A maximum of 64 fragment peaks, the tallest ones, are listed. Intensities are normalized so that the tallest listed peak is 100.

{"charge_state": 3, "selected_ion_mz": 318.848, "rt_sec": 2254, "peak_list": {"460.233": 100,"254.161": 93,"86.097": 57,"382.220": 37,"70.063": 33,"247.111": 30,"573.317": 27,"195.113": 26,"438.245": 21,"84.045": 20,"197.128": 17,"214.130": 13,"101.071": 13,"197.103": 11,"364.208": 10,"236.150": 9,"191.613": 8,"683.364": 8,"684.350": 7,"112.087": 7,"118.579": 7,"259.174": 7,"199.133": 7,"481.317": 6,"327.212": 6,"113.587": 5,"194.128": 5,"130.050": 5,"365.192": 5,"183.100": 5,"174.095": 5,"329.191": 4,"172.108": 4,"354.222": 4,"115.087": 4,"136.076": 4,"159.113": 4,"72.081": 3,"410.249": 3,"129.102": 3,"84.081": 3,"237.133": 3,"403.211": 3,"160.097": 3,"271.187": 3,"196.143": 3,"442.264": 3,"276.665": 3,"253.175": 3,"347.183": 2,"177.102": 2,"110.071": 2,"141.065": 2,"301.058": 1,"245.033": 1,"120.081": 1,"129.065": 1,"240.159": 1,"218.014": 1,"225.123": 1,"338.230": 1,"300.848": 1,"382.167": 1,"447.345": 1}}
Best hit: RPQLGRPM (0.98)
Mods: none | Molecular formula: C40H71N15O10S | Calculated monoisotopic mass: 953.5229 Da | Intensity explained: 72% | Cleavages seen: 5 of 7 | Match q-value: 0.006 | Taxon: Homo sapiens | Order taken from the database: R1-P2, P7-M8
Assignments:
| m/z | ion |
|---|---|
| 460.233 | y(4) |
| 254.161 | b(2) |
| 86.097 | Imm-L/I |
| 382.220 | b(3) |
| 70.063 | Imm-P |
| 247.111 | y(2) |
| 573.317 | y(5) |
| 84.045 | Imm-Q-17 |
| 214.130 | GR internal |
| 101.071 | Imm-Q |
| 364.208 | b(3)-18 |
| 236.150 | b(2)-18 |
| 191.613 | b(3)^2+ |
| 684.350 | y(6)-17 |
| 112.087 | Imm-R-17 |
| 118.579 | b(2)-18^2+ |
| 327.212 | LGR internal |
| 365.192 | b(3)-17 |
| 183.100 | b(3)-17^2+ |
| 354.222 | a(3) |
| 237.133 | b(2)-17 |
| 403.211 | y(3) |
| 276.665 | b(5)^2+ |

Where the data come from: The sample was prepared from Homo sapiens. Sample details: extract: MHC class I immunoprecipitated peptides. The samples were not digested with a protease. The spectra were recorded on orbitrap.